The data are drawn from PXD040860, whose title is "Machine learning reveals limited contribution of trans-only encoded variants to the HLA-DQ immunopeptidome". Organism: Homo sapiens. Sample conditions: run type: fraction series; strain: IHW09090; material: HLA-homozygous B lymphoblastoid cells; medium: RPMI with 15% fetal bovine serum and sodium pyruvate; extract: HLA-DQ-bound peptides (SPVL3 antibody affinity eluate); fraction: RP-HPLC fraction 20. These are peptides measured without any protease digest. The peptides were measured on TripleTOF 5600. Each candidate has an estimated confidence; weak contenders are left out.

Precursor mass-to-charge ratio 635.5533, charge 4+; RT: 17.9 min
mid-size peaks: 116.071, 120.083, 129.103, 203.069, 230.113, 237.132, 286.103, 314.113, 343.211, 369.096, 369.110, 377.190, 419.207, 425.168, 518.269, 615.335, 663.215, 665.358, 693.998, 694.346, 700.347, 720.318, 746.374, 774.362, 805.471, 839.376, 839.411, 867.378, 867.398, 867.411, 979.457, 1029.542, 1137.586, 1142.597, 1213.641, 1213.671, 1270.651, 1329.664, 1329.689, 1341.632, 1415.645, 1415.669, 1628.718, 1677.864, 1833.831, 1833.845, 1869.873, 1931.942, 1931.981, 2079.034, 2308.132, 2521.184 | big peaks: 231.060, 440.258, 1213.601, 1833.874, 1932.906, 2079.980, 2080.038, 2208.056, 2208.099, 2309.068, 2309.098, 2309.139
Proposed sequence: DDTQFVRFDSDAASQRMEPRAP [0.90]
Modifications: none | Elemental formula: C106H163N33O38S | Precursor mass error: +11.1 ppm | Order taken from the database: F8-D9, S10-D11, A12-R16, M17-E18, R20-A21
Annotation: 440.258 = y4 | 2208.056 = y19 | 2079.980 = y18 | 1213.601 = y11 | 2309.098 = y20 | 231.060 = b2 | 1833.874 = y16 | 1932.906 = y17 | 120.083 = imm(F) | 203.069 = a2 | 839.411 = y7-17 | 693.998 = y18^3 | 1415.669 = y13 | 230.113 = int TQ | 700.347 = y6 | 839.376 = y15^2 | 343.211 = y3 | 116.071 = y1 | 518.269 = int VRFD